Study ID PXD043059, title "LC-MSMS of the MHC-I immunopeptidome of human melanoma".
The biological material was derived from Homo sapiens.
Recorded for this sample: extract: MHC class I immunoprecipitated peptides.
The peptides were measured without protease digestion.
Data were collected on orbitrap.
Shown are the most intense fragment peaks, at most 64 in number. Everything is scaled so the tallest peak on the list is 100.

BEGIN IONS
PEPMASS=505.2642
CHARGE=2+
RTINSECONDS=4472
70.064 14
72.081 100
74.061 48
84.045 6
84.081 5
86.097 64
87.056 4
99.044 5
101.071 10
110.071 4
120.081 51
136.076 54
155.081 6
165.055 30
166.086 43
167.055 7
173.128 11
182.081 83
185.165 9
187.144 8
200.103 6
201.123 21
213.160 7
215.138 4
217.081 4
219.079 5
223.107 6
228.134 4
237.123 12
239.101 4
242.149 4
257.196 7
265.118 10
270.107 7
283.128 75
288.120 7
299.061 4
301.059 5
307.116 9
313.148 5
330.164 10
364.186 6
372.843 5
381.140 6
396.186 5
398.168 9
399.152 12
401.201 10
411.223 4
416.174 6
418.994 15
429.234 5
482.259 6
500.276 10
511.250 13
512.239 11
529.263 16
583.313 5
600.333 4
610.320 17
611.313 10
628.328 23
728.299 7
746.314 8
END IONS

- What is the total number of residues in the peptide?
  It contains 9 residues.

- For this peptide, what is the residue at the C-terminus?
  Tyrosine, i.e. Y.

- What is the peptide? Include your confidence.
  1. QASELVVTY - 0.99

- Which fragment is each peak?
  72.081 = immonium V | 74.061 = immonium T | 84.045 = immonium E-18 | 86.097 = immonium L/I | 101.071 = a(1) | 136.076 = immonium Y | 173.128 = VT-28 internal | 182.081 = y(1) | 185.165 = LV-28 internal | 200.103 = b(2) | 201.123 = VT internal | 213.160 = LV internal | 217.081 = SE internal | 265.118 = y(2)-18 | 270.107 = b(3)-17 | 283.128 = y(2) | 288.120 = ASE internal | 330.164 = SEL internal | 364.186 = y(3)-18 | 398.168 = b(4)-18 | 399.152 = b(4)-17 | 401.201 = ASEL internal | 416.174 = b(4) | 429.234 = SELV internal | 511.250 = b(5)-18 | 512.239 = b(5)-17 | 529.263 = b(5) | 600.333 = a(6) | 610.320 = b(6)-18 | 611.313 = b(6)-17 | 628.328 = b(6)

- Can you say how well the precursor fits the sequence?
  The error is +1.1 ppm relative to the theoretical m/z of 505.2637.